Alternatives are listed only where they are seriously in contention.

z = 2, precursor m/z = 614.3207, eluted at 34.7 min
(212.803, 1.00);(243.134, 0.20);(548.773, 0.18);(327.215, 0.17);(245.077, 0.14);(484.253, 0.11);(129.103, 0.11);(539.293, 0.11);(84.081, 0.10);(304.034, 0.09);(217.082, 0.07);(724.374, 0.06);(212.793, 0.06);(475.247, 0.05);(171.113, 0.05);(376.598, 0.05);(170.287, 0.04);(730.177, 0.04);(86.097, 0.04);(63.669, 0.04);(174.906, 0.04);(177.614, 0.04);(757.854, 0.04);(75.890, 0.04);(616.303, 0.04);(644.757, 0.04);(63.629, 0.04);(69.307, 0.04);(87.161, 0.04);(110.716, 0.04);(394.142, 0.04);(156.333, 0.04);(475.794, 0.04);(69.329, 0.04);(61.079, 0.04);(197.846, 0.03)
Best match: GLRPDANKDEL (prob. 99%)
Chemical formula: C51H86N16O19; Mass error: +1.1 ppm; Intensity explained: 32%; Cleavages seen: 6 of 10; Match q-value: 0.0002; Neutral mass: 1226.627 Da
Ion assignments: immonium K-17 (84.081), immonium L/I (86.097), b2 (171.113), y2-18 (243.134), b3 (327.215), b9-18^2 (475.247), b9^2 (484.253), b5 (539.293), b10^2 (548.773), b7 (724.374)

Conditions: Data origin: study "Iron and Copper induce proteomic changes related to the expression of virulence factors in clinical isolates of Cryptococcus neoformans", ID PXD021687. This one is from Cryptococcus neoformans VNI. Cells were broken by bead beating in lysis buffer and the cytoplasmic extract was cleaned on a concentrator gel. Proteins were reduced, alkylated and digested in-gel with trypsin. Label-free nanoLC-MS/MS was run on an EASY-nLC1000 with a Q Exactive HF. Digestion of the proteins employed trypsin. Recorded on Q Exactive HF.